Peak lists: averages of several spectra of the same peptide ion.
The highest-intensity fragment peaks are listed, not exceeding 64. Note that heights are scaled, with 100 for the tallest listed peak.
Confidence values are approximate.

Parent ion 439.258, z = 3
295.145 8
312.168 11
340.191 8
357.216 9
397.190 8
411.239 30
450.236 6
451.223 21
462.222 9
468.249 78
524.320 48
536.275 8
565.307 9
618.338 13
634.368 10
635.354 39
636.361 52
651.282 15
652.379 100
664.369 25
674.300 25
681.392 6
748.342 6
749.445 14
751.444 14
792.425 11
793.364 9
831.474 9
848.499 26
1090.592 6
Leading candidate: KPGGQPVQIVHR (confident, 99%)
Calculated mass: 1314.7521 Da
Intensity explained: 72%
Bond coverage: 8 of 11
Assignments:
295.145 8 y2-NH3
312.168 11 y2
340.191 8 b4
357.216 9 n/a
397.190 8 n/a
411.239 30 y3
450.236 6 b5-H2O
451.223 21 b5-NH3
462.222 9 n/a
468.249 78 b5
524.320 48 y4
536.275 8 internal PGGQPV
565.307 9 b6
618.338 13 n/a
634.368 10 n/a
635.354 39 y5-NH3
636.361 52 n/a
651.282 15 n/a
652.379 100 y5
664.369 25 b7
674.300 25 n/a
681.392 6 n/a
748.342 6 n/a
749.445 14 n/a
751.444 14 y6
792.425 11 b8
793.364 9 n/a
831.474 9 y7-NH3
848.499 26 y7
1090.592 6 y10

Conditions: Derived from Zea mays. The experiment used CID for fragmentation.